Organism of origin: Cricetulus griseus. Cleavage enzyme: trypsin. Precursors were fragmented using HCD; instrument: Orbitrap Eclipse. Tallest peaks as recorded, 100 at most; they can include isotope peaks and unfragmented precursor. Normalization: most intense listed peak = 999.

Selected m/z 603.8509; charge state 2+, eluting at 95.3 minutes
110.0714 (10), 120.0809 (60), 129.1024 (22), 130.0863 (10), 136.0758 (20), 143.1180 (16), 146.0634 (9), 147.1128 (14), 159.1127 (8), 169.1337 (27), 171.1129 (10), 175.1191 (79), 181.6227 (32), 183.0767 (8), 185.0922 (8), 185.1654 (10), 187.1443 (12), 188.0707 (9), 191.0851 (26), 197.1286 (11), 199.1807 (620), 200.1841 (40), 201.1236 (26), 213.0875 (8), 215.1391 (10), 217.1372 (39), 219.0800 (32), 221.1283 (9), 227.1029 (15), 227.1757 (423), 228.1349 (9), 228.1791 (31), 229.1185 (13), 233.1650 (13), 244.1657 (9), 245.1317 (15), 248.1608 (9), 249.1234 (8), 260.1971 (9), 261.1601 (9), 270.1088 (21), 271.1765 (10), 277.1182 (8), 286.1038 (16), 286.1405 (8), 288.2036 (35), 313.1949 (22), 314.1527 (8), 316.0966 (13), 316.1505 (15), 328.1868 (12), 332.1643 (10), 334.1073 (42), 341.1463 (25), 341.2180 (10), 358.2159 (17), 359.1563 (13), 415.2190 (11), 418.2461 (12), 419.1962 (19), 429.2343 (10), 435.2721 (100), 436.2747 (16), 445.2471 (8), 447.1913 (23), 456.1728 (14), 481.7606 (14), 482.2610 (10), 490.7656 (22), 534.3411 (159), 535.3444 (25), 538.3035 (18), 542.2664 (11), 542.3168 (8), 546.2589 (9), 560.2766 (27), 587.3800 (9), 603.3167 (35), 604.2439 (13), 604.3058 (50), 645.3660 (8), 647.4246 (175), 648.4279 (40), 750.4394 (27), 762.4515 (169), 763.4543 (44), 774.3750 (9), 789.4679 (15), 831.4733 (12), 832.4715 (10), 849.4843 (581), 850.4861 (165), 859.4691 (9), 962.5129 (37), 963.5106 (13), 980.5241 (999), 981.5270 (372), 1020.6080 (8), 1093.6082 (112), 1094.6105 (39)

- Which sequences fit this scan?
  1) LLMSDIVFIR (99%)

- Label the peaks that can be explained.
  - 980.52: y_8
- 199.18: a_2
- 849.48: y_7
- 227.18: b_2
- 981.53: y_8 M+1
- 647.42: y_5
- 762.45: y_6
- 850.49: y_7 M+1
- 534.34: y_4
- 1093.61: y_9
- 435.27: y_3
- 175.12: y_1
- 120.08: Imm-F
- 763.45: y_6 M+1
- 334.11: int(MSD)
- 200.18: a_2 M+1
- 648.43: y_5 M+1
- 217.14: int(LM-CO)
- 1094.61: y_9 M+1
- 962.51: y_8-H2O
- 288.20: y_2
- 219.08: int(MS)
- 228.18: b_2 M+1
- 560.28: b_5
- 201.12: int(DI-CO)
- 191.09: int(MS-CO)
- 535.34: y_4 M+1
- 447.19: int(LMSD)
- 490.77: y_8²⁺
- 538.30: y_9-H2O²⁺
- 358.22: b_3
- 436.27: y_3 M+1
- 316.15: int(SDI)
- 245.13: int(LM)
- 481.76: y_8-H2O²⁺
- 316.10: int(MSD-H2O)
- 229.12: int(DI)
- 963.51: y_8-H2O M+1
- 233.17: int(FI-CO)
- 831.47: y_7-H2O
- 418.25: y_3-NH3
- 328.19: int(DIV)
- 542.27: b_5-H2O
- 415.22: int(SDIV)
- 482.26: y_8-H2O²⁺ M+1
- 271.18: y_2-NH3
- 332.16: int(LMS)
- 832.47: y_7-H2O M+1
- 261.16: int(FI)
- 445.25: b_4
- 314.15: int(LMS-H2O)

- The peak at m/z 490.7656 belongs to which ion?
  The signal at m/z 490.7656 is annotated y_8²⁺: the last 8 residues (MSDIVFIR), charge 2+.

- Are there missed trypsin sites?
  Zero missed sites.